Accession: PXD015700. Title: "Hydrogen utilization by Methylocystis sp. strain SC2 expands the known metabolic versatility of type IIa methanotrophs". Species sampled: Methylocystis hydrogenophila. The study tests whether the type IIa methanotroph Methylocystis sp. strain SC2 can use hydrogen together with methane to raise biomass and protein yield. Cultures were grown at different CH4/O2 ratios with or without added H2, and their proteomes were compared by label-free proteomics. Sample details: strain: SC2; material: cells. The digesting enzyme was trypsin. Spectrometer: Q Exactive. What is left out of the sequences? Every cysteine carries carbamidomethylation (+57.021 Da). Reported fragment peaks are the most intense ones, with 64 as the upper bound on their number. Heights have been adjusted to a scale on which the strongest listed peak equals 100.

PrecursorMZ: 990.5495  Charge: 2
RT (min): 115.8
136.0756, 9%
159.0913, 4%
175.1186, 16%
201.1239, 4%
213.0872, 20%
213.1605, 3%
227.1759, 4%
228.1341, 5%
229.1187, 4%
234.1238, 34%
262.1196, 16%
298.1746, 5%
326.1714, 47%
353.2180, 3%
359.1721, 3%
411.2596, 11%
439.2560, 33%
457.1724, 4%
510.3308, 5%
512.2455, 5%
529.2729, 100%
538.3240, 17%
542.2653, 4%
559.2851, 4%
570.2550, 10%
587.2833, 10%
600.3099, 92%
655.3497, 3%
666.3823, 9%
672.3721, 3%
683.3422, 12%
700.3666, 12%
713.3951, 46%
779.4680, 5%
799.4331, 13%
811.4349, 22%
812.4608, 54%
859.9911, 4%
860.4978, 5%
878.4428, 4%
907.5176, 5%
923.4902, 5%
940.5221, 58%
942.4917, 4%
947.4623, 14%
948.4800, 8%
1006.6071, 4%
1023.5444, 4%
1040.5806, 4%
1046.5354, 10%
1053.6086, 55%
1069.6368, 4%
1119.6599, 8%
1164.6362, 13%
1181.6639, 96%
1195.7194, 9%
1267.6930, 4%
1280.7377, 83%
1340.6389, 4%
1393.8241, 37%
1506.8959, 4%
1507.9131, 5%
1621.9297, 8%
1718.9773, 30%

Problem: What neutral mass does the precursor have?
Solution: 1979.084 Da [(m/z − 1.00728) × 2].

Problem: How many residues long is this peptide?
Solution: A total of 17 residues.

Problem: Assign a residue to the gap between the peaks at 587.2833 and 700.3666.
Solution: The gap is 113.0833, which matches leucine or isoleucine (L/I), residue mass 113.0841.

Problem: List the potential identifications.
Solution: NFPDLLVQLQVIAPQER (prob. 99%)

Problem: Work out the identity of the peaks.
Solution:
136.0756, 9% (n/a)
159.0913, 4% (n/a)
175.1186, 16% (y1)
201.1239, 4% (int. DL-CO)
213.0872, 20% (int. PD)
213.1605, 3% (int. LV)
227.1759, 4% (int. LL)
228.1341, 5% (int. VQ)
229.1187, 4% (int. DL)
234.1238, 34% (a2)
262.1196, 16% (b2)
298.1746, 5% (n/a)
326.1714, 47% (int. PDL)
353.2180, 3% (n/a)
359.1721, 3% (b3)
411.2596, 11% (n/a)
439.2560, 33% (int. PDLL)
457.1724, 4% (b4-NH3)
510.3308, 5% (n/a)
512.2455, 5% (y4-NH3)
529.2729, 100% (y4)
538.3240, 17% (int. PDLLV)
542.2653, 4% (n/a)
559.2851, 4% (a5)
570.2550, 10% (b5-NH3)
587.2833, 10% (b5)
600.3099, 92% (y5)
655.3497, 3% (n/a)
666.3823, 9% (int. PDLLVQ)
672.3721, 3% (a6)
683.3422, 12% (b6-NH3)
700.3666, 12% (b6)
713.3951, 46% (y6)
779.4680, 5% (n/a)
799.4331, 13% (b7)
811.4349, 22% (n/a)
812.4608, 54% (y7)
859.9911, 4% (y15²⁺)
860.4978, 5% (y15²⁺ 13C)
878.4428, 4% (n/a)
907.5176, 5% (n/a)
923.4902, 5% (y8-NH3)
940.5221, 58% (y8)
942.4917, 4% (n/a)
947.4623, 14% (n/a)
948.4800, 8% (n/a)
1006.6071, 4% (n/a)
1023.5444, 4% (b9-NH3)
1040.5806, 4% (b9)
1046.5354, 10% (n/a)
1053.6086, 55% (y9)
1069.6368, 4% (n/a)
1119.6599, 8% (n/a)
1164.6362, 13% (y10-NH3)
1181.6639, 96% (y10)
1195.7194, 9% (n/a)
1267.6930, 4% (b11)
1280.7377, 83% (y11)
1340.6389, 4% (n/a)
1393.8241, 37% (y12)
1506.8959, 4% (y13)
1507.9131, 5% (n/a)
1621.9297, 8% (y14)
1718.9773, 30% (y15)